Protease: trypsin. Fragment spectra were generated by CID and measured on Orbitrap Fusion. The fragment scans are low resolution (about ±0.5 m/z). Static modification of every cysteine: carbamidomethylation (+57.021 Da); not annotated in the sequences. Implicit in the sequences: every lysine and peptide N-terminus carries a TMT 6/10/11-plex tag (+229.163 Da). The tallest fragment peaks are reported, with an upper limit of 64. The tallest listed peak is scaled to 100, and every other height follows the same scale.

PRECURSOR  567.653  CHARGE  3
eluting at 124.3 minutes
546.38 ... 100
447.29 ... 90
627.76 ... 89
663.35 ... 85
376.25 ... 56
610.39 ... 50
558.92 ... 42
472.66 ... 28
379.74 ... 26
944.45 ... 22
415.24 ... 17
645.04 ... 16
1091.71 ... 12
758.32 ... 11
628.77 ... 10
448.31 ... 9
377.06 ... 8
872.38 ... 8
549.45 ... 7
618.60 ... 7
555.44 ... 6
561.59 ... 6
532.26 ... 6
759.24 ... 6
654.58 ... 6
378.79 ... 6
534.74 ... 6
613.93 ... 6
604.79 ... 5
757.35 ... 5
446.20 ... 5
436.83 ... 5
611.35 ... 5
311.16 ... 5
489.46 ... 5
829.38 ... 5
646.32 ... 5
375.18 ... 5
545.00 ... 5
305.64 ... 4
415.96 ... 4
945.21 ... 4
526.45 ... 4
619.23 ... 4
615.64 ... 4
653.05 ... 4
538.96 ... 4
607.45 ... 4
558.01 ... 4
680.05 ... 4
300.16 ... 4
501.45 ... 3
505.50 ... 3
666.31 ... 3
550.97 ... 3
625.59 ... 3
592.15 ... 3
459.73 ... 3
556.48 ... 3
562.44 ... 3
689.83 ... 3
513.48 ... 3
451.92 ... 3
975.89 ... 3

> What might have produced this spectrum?
AMGGVIADFYAK - high

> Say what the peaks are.
546.38 [b9++ or b4+], 447.29 [y2+], 627.76 [b10++], 663.35 [b11++], 376.25 [y1+], 610.39 [y3+], 472.66 [b8++ or y6++], 379.74 [b6++], 944.45 [b8+], 415.24 [b7++], 645.04 [b5+], 1091.71 [b9+], 758.32 [b6+], 448.31 [y2+ isotope], 377.06 [y1+ isotope], 872.38 [y5+], 759.24 [b6+ isotope], 757.35 [y4+], 611.35 [y3+ isotope], 829.38 [b7+]

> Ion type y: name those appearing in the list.
y1, y2, y3, y4 and y5.

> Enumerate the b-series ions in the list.
b5, b6, b7, b8, b9, b10 and b11.

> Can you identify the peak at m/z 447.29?
Peak m/z 447.29 -> y2+: the last 2 residues (AK), charge 1+.